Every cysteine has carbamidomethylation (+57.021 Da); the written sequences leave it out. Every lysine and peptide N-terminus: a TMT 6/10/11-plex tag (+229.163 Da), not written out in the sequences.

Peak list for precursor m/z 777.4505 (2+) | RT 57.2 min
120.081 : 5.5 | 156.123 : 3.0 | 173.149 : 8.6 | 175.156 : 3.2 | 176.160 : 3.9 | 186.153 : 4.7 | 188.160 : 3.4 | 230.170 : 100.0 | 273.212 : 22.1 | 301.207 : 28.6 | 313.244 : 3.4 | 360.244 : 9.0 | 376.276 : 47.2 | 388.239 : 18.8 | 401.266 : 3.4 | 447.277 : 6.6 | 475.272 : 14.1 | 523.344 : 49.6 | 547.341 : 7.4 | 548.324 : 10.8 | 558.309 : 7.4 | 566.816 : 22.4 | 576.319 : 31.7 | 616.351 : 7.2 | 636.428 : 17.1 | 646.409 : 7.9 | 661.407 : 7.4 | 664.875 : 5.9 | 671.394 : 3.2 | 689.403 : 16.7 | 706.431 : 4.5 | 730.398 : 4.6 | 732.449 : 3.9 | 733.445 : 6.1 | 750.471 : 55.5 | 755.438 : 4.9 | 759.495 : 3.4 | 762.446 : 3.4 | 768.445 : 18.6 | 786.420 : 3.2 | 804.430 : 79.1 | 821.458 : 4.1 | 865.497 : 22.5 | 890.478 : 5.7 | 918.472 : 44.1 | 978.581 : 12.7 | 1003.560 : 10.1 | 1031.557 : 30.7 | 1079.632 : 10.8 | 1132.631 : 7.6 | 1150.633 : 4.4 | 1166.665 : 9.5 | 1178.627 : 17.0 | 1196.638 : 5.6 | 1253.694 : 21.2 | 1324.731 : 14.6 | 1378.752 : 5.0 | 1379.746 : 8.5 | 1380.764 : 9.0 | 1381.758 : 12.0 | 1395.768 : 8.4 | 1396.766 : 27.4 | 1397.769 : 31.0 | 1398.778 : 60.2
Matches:
1. ASSTLDNLFK (prob. 99%)
PTMs: only the fixed ones
Formula: C64[13C]8H118N14[15N]2O21
Precursor error: -0.1 ppm
Bond coverage: 9 of 9
Species: Mus musculus
Observed mass: 1552.886 Da
What each peak is:
120.081 : 5.5 "immonium F" | 156.123 : 3.0 "?" | 173.149 : 8.6 "?" | 175.156 : 3.2 "?" | 176.160 : 3.9 "?" | 186.153 : 4.7 "?" | 188.160 : 3.4 "?" | 230.170 : 100.0 "intact tag" | 273.212 : 22.1 "a1+" | 301.207 : 28.6 "b1+" | 313.244 : 3.4 "?" | 360.244 : 9.0 "a2+" | 376.276 : 47.2 "y1+" | 388.239 : 18.8 "b2+" | 401.266 : 3.4 "?" | 447.277 : 6.6 "a3+" | 475.272 : 14.1 "b3+" | 523.344 : 49.6 "y2+" | 547.341 : 7.4 "?" | 548.324 : 10.8 "a4+" | 558.309 : 7.4 "b4-H2O+" | 566.816 : 22.4 "?" | 576.319 : 31.7 "b4+" | 616.351 : 7.2 "?" | 636.428 : 17.1 "y3+" | 646.409 : 7.9 "?" | 661.407 : 7.4 "a5+" | 664.875 : 5.9 "?" | 671.394 : 3.2 "b5-H2O+" | 689.403 : 16.7 "b5+" | 706.431 : 4.5 "?" | 730.398 : 4.6 "?" | 732.449 : 3.9 "?" | 733.445 : 6.1 "y4-NH3+" | 750.471 : 55.5 "y4+" | 755.438 : 4.9 "?" | 759.495 : 3.4 "?" | 762.446 : 3.4 "?" | 768.445 : 18.6 "precursor-H2O++" | 786.420 : 3.2 "b6-H2O+" | 804.430 : 79.1 "b6+" | 821.458 : 4.1 "?" | 865.497 : 22.5 "y5+" | 890.478 : 5.7 "a7+" | 918.472 : 44.1 "b7+" | 978.581 : 12.7 "y6+" | 1003.560 : 10.1 "a8+" | 1031.557 : 30.7 "b8+" | 1079.632 : 10.8 "y7+" | 1132.631 : 7.6 "?" | 1150.633 : 4.4 "a9+" | 1166.665 : 9.5 "y8+" | 1178.627 : 17.0 "b9+" | 1196.638 : 5.6 "?" | 1253.694 : 21.2 "y9+" | 1324.731 : 14.6 "?" | 1378.752 : 5.0 "?" | 1379.746 : 8.5 "?" | 1380.764 : 9.0 "?" | 1381.758 : 12.0 "?" | 1395.768 : 8.4 "?" | 1396.766 : 27.4 "?" | 1397.769 : 31.0 "?" | 1398.778 : 60.2 "?"
Apparently also in the isolation window: VKDTDDVPMILVGNK (3+, m/z 777.79): y3+ at 547.341, y4+ at 646.409, y5+ at 759.495, b6+ at 1132.631

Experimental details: The origin of the sample is Mus musculus. Experimental condition: strain: C57BL/6N; sex: male and female mixed in TMT set. Peptides were generated by digestion with trypsin. Instrument: Orbitrap Exploris 240, HCD.